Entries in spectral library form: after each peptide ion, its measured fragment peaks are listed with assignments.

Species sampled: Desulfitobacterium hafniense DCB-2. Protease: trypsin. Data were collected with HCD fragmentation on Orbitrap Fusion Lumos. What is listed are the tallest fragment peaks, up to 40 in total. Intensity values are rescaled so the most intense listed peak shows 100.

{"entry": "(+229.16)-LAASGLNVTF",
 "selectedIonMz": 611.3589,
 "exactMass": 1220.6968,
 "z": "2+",
 "peak_list": [
  {"mz": 178.254, "intensity": 100},
  {"mz": 629.385, "intensity": 50, "ann": "b5"},
  {"mz": 856.512, "intensity": 43, "ann": "b7"},
  {"mz": 742.469, "intensity": 25, "ann": "b6"},
  {"mz": 133.086, "intensity": 18},
  {"mz": 714.475, "intensity": 17, "ann": "a6"},
  {"mz": 267.135, "intensity": 17, "ann": "y2"},
  {"mz": 414.292, "intensity": 17, "ann": "b2"},
  {"mz": 166.087, "intensity": 16, "ann": "y1"},
  {"mz": 572.364, "intensity": 13, "ann": "b4"},
  {"mz": 230.171, "intensity": 13, "ann": "intact tag"},
  {"mz": 196.182, "intensity": 12},
  {"mz": 209.384, "intensity": 11},
  {"mz": 828.519, "intensity": 11, "ann": "a7"},
  {"mz": 485.331, "intensity": 10, "ann": "b3"},
  {"mz": 179.518, "intensity": 10},
  {"mz": 193.587, "intensity": 10},
  {"mz": 594.285, "intensity": 9},
  {"mz": 136.143, "intensity": 9},
  {"mz": 120.081, "intensity": 9, "ann": "immonium F"},
  {"mz": 239.072, "intensity": 8},
  {"mz": 136.178, "intensity": 8},
  {"mz": 179.480, "intensity": 8},
  {"mz": 160.919, "intensity": 8},
  {"mz": 234.558, "intensity": 8},
  {"mz": 145.409, "intensity": 8},
  {"mz": 212.442, "intensity": 8},
  {"mz": 183.407, "intensity": 8},
  {"mz": 145.404, "intensity": 7},
  {"mz": 193.489, "intensity": 7},
  {"mz": 120.171, "intensity": 7},
  {"mz": 106.833, "intensity": 7},
  {"mz": 157.857, "intensity": 7},
  {"mz": 177.149, "intensity": 7},
  {"mz": 113.206, "intensity": 7},
  {"mz": 136.076, "intensity": 7},
  {"mz": 159.506, "intensity": 7},
  {"mz": 119.742, "intensity": 6},
  {"mz": 106.845, "intensity": 6},
  {"mz": 118.784, "intensity": 6}
]}
Conf.: 99%

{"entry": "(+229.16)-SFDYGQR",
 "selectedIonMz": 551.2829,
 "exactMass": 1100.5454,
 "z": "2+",
 "peak_list": [
  {"mz": 579.300, "intensity": 100, "ann": "b3"},
  {"mz": 523.265, "intensity": 88, "ann": "y4"},
  {"mz": 230.171, "intensity": 37, "ann": "intact tag"},
  {"mz": 944.429, "intensity": 36},
  {"mz": 175.120, "intensity": 35, "ann": "y1"},
  {"mz": 943.430, "intensity": 28},
  {"mz": 136.076, "intensity": 21, "ann": "immonium Y"},
  {"mz": 799.386, "intensity": 20, "ann": "b5"},
  {"mz": 326.148, "intensity": 18},
  {"mz": 947.437, "intensity": 15},
  {"mz": 742.364, "intensity": 14, "ann": "b4"},
  {"mz": 317.204, "intensity": 13, "ann": "b1"},
  {"mz": 533.355, "intensity": 13},
  {"mz": 464.273, "intensity": 11, "ann": "b2"},
  {"mz": 519.308, "intensity": 11},
  {"mz": 872.392, "intensity": 11},
  {"mz": 158.093, "intensity": 10, "ann": "y1-17"},
  {"mz": 926.405, "intensity": 9},
  {"mz": 530.000, "intensity": 9},
  {"mz": 506.238, "intensity": 8, "ann": "y4-17"},
  {"mz": 507.316, "intensity": 8},
  {"mz": 269.126, "intensity": 8},
  {"mz": 178.253, "intensity": 7},
  {"mz": 530.333, "intensity": 7},
  {"mz": 286.152, "intensity": 6, "ann": "y2-17"},
  {"mz": 289.209, "intensity": 6, "ann": "a1"},
  {"mz": 529.665, "intensity": 6},
  {"mz": 116.071, "intensity": 6},
  {"mz": 714.369, "intensity": 6, "ann": "a4"},
  {"mz": 816.412, "intensity": 6},
  {"mz": 785.360, "intensity": 6, "ann": "y6"},
  {"mz": 343.174, "intensity": 6, "ann": "y3-17"},
  {"mz": 331.220, "intensity": 6},
  {"mz": 186.088, "intensity": 6, "ann": "internal-GQ"},
  {"mz": 444.304, "intensity": 6},
  {"mz": 572.346, "intensity": 5},
  {"mz": 436.278, "intensity": 5, "ann": "a2"},
  {"mz": 376.278, "intensity": 5},
  {"mz": 268.142, "intensity": 5},
  {"mz": 120.081, "intensity": 5, "ann": "immonium F"}
]}
Conf.: 99%

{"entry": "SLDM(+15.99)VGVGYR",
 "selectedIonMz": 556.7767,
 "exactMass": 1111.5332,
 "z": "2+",
 "peak_list": [
  {"mz": 173.129, "intensity": 100, "ann": "a2"},
  {"mz": 551.296, "intensity": 63, "ann": "y5"},
  {"mz": 848.429, "intensity": 62, "ann": "y8-64"},
  {"mz": 650.365, "intensity": 37, "ann": "y6"},
  {"mz": 733.402, "intensity": 27, "ann": "y7-64"},
  {"mz": 316.152, "intensity": 22, "ann": "b3"},
  {"mz": 263.071, "intensity": 22, "ann": "internal-DM(+15.99)"},
  {"mz": 201.124, "intensity": 18, "ann": "b2"},
  {"mz": 175.120, "intensity": 17, "ann": "y1"},
  {"mz": 395.206, "intensity": 17, "ann": "y3"},
  {"mz": 182.046, "intensity": 17},
  {"mz": 378.179, "intensity": 11, "ann": "y3-17"},
  {"mz": 494.274, "intensity": 10, "ann": "y4"},
  {"mz": 136.076, "intensity": 9, "ann": "immonium Y"},
  {"mz": 912.427, "intensity": 9, "ann": "y8"},
  {"mz": 193.098, "intensity": 8, "ann": "internal-GY-28"},
  {"mz": 158.093, "intensity": 8, "ann": "y1-17"},
  {"mz": 534.269, "intensity": 7, "ann": "y5-17"},
  {"mz": 321.157, "intensity": 6, "ann": "y2-17"},
  {"mz": 178.253, "intensity": 5},
  {"mz": 199.072, "intensity": 5},
  {"mz": 660.349, "intensity": 5},
  {"mz": 110.072, "intensity": 5},
  {"mz": 797.400, "intensity": 5, "ann": "y7"},
  {"mz": 424.719, "intensity": 5},
  {"mz": 716.375, "intensity": 5},
  {"mz": 171.077, "intensity": 4},
  {"mz": 246.044, "intensity": 4},
  {"mz": 830.419, "intensity": 4},
  {"mz": 298.141, "intensity": 4, "ann": "b3-18"},
  {"mz": 219.117, "intensity": 4},
  {"mz": 463.188, "intensity": 3, "ann": "b4"},
  {"mz": 355.163, "intensity": 3},
  {"mz": 338.184, "intensity": 3, "ann": "y2"},
  {"mz": 221.093, "intensity": 3, "ann": "internal-GY"},
  {"mz": 516.258, "intensity": 3},
  {"mz": 252.135, "intensity": 3},
  {"mz": 330.679, "intensity": 3},
  {"mz": 349.189, "intensity": 3},
  {"mz": 706.378, "intensity": 3}
]}
Conf.: 99%